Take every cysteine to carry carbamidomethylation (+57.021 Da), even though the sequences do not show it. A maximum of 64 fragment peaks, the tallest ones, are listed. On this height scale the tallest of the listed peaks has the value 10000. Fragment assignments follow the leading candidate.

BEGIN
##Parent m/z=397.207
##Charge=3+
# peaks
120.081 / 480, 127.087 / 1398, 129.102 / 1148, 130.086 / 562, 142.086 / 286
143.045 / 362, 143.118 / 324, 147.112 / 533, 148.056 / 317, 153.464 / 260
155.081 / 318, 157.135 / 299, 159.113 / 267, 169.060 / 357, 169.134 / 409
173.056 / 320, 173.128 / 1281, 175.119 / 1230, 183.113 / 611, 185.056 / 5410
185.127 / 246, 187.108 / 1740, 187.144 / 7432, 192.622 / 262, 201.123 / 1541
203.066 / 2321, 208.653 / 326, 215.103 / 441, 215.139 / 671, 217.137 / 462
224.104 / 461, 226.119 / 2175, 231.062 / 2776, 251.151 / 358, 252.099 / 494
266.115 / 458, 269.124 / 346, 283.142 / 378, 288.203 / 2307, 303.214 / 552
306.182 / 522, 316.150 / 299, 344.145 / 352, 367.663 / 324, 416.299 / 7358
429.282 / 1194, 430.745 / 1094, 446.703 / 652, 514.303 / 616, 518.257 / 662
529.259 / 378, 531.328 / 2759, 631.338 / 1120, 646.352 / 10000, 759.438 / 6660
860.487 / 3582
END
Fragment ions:
y1 +K: 147.112
y2 +R: 303.214
y3 +I: 416.299
y3 2+: 208.653
y4 +D: 531.328
y5 +D: 646.352
y6 +L: 759.438
y7 +T: 860.487
y7 2+: 430.745
b2 +DD: 231.062
y1-H2O: 129.102
y1-NH3: 130.086
y4-NH3: 514.303
a2: 203.066
int VT-CO: 173.128
int VT-H2O: 183.113
int DV-CO: 187.108
int TL-CO: 187.144
int VT: 201.123
int DV: 215.103
int TL: 215.139
int DVT: 316.150
int LDD: 344.145
Likeliest peptide: DDVTLDDIRK
Conf.: secure, 99%
Modifications: none | Calculated mass: 1188.5986 Da | Share of listed intensity explained: 69% | Cleavages seen: 8 of 9 | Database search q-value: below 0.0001 | Neutral mass: 1188.599 Da

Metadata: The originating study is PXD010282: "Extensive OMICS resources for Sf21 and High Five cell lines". Species listed for the study: Spodoptera frugiperda and Trichoplusia ni. Conditions of this sample: strain: High Five; material: cells; extract: tryptic peptides, high pH reversed-phase prefractionated; method: MaxQuant Andromeda peak list, HCD FTMS. Enzyme used for proteolysis: trypsin. Fragment peaks have been charge-reduced to 1+ wherever their charge could be determined.